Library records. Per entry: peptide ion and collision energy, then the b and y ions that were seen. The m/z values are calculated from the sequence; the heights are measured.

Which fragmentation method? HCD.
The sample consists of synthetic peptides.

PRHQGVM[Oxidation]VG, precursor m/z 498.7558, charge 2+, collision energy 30
[175.108,70] y2,
[254.161,250] b2,
[288.654,40] b5++,
[322.143,80] y3,
[338.188,240] b6++,
[391.220,50] b3,
[411.706,999] b7++,
[461.240,90] b8++,
[519.279,50] b4,
[576.300,40] b5,
[606.292,20] y6,
[675.369,170] b6,
[743.350,60] y7,
[822.404,110] b7

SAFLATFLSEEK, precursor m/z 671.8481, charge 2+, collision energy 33
[147.113,80] y1,
[159.076,260] b2,
[276.155,190] y2,
[306.145,999] b3,
[405.198,120] y3,
[419.229,120] b4,
[490.266,40] b5,
[492.230,519] y4,
[591.314,10] b6,
[605.314,280] y5,
[738.382,10] b7,
[752.383,300] y6,
[853.430,599] y7,
[924.467,999] y8,
[1037.551,370] y9,
[1184.620,100] y10

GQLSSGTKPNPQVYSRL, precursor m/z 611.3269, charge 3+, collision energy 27
[132.102,50] y1,
[186.087,849] b2,
[299.171,180] b3,
[375.235,30] y3,
[386.203,50] b4,
[431.743,140] y7++,
[537.291,40] y9++,
[538.298,130] y4,
[601.338,90] y10++,
[637.367,110] y5,
[651.862,30] y11++,
[680.373,200] y12++,
[723.889,410] y13++,
[759.400,50] b8,
[765.425,20] y6,
[767.405,999] y14++,
[823.947,649] y15++,
[850.939,10] b16++,
[862.478,80] y7,
[970.495,20] b10,
[976.521,10] y8,
[1073.574,300] y9

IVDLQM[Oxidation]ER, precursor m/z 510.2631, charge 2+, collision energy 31
[175.119,90] y1,
[213.160,260] b2,
[304.162,30] y2,
[328.187,170] b3,
[346.673,20] y5++,
[451.197,70] y3,
[453.721,30] y7++,
[579.255,170] y4,
[692.340,170] y5,
[807.367,999] y6,
[906.435,210] y7

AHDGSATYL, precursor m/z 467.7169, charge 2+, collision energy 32
[132.102,999] y1,
[209.103,677] b2,
[295.165,610] y2,
[320.638,34] b7++,
[324.130,339] b3,
[381.152,152] b4,
[468.184,372] b5,
[539.221,491] b6,
[640.269,863] b7,
[803.332,203] b8

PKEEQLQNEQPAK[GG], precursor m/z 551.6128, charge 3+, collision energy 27
[215.126,60] y3++,
[226.155,70] b2,
[261.156,410] y1,
[306.653,10] b5++,
[332.193,140] y2,
[355.198,20] b3,
[363.195,80] b6++,
[400.698,20] y6++,
[427.224,110] b7++,
[429.246,999] y3,
[464.728,20] y7++,
[484.240,120] b4,
[548.767,250] b9++,
[612.299,160] b5,
[612.796,350] b10++,
[661.323,20] b11++,
[686.347,70] y5,
[696.841,90] b12++,
[725.383,200] b6,
[800.390,170] y6,
[853.441,140] b7,
[928.448,30] y7,
[967.484,50] b8,
[1096.527,100] b9,
[1224.585,80] b10

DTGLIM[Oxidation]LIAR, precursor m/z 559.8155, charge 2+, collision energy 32
[175.119,160] y1,
[217.082,230] b2,
[246.156,300] y2,
[274.103,509] b3,
[310.183,30] y5++,
[359.240,220] y3,
[366.725,240] y6++,
[387.187,260] b4,
[423.267,30] y7++,
[451.778,20] y8++,
[472.324,390] y4,
[500.271,50] b5,
[502.302,10] y9++,
[619.360,909] y5,
[647.307,40] b6,
[732.444,999] y6,
[760.391,20] b7,
[845.528,110] y7,
[902.549,470] y8

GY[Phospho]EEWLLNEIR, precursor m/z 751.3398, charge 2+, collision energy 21
[175.119,270] y1,
[288.203,210] y2,
[301.058,260] b2,
[417.246,220] y3,
[430.101,380] b3,
[531.289,809] y4,
[559.144,569] b4,
[601.314,20] y9++,
[644.373,999] y5,
[722.829,20] y10++,
[745.223,519] b5,
[757.457,989] y6,
[858.307,549] b6,
[943.536,599] y7,
[971.391,440] b7,
[1072.579,240] y8,
[1085.434,110] b8,
[1201.621,140] y9,
[1214.477,110] b9,
[1327.561,130] b10

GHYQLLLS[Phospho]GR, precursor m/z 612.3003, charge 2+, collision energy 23
[175.119,120] y1,
[195.088,999] b2,
[232.140,210] y2,
[358.151,470] b3,
[399.139,200] y3,
[486.210,230] b4,
[512.223,100] y4,
[583.790,50] y9++,
[599.294,340] b5,
[625.307,190] y5,
[712.378,250] b6,
[738.391,200] y6,
[825.462,130] b7,
[866.450,80] y7,
[1029.513,480] y8

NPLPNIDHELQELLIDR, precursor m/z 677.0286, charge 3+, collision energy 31
[175.119,120] y1,
[212.103,230] b2,
[290.146,50] y2,
[325.187,280] b3,
[403.230,90] y3,
[515.751,30] b9++,
[516.314,130] y4,
[572.293,10] b10++,
[629.398,110] y5,
[633.346,50] y10++,
[690.859,30] y11++,
[747.402,50] y12++,
[758.441,120] y6,
[764.394,10] b7,
[804.423,80] y13++,
[852.949,999] y14++,
[870.470,20] b15++,
[886.499,130] y7,
[901.453,20] b8,
[909.491,90] y15++,
[999.583,130] y8,
[1128.626,70] y9,
[1265.685,70] y10,
[1380.712,40] y11

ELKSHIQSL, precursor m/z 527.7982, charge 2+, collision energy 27
[132.102,260] y1,
[219.134,999] y2,
[243.134,130] b2,
[347.193,420] y3,
[354.706,50] b6++,
[406.735,210] y7++,
[418.735,529] b7++,
[460.277,80] y4,
[462.251,460] b8++,
[463.277,290] y8++,
[595.320,310] b5,
[597.336,100] y5,
[684.367,250] y6,
[708.404,539] b6,
[812.462,629] y7,
[836.462,340] b7,
[923.495,60] b8